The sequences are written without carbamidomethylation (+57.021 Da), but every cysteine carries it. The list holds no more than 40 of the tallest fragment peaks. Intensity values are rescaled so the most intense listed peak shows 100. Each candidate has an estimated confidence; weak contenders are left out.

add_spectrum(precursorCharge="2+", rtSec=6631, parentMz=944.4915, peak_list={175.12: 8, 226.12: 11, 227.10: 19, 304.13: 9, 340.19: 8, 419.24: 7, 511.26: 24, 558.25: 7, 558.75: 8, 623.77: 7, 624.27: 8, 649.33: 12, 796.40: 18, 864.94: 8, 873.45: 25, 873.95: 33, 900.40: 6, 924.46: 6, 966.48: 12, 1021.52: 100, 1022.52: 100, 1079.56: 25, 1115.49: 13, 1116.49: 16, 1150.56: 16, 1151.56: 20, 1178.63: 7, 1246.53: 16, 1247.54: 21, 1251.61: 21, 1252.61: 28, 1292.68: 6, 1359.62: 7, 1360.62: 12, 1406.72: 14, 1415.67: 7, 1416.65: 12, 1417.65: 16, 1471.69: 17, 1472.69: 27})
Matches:
1) AAPEINNVIEEATEFIK [high, 90%]
Calculated monoisotopic mass: 1886.9626 Da | Mass error: +3.1 ppm | Bonds covered: 6 of 16 | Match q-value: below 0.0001 | Neutral mass: 1886.968 Da | Order not fixed by the main ion series: P3-I5, E10-K17
Marked peaks:
- 864.94: y15-NH3^2
- 873.45: y15^2
- 873.95: y15^2 13C
- 966.48: y8
- 1079.56: y9
- 1178.63: y10
- 1292.68: y11
- 1406.72: y12
Likely also present: LDWSHNFTNMLGYTEPQFTELMR, 3+, precursor 944.11. Ions: y1 175.12, y3 419.24, y5 649.33, y6 796.40, b7 900.40, y7 924.46, y8 1021.52, b9 1115.49, y9 1150.56, b10 1246.53, y10 1251.61, b11 1359.62, y12 1471.69

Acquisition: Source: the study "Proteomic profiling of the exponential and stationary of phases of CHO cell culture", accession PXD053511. Biological source: Cricetulus griseus. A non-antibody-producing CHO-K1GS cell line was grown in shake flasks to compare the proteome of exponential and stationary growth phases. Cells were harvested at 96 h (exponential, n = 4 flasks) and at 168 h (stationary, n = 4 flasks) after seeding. Cells treated briefly with cycloheximide, pelleted, RIPA lysis with sonication, semi-automated SP3 tryptic digestion; nano-LC C18 (50 cm PepMap) 140 min gradient, Orbitrap Eclipse positive-mode DDA with HCD, Orbitrap MS2. Recorded for this sample: strain: CHO-K1GS (non-antibody producing); material: cell pellet; medium: CD FortiCHO with 4 mM L-glutamine; treatment: cycloheximide before harvest; dose: 100 µg/ml for 5 min; time: 96 h (exponential phase). Proteolytic enzyme: trypsin. Acquisition details: instrument Orbitrap Eclipse, fragmentation HCD.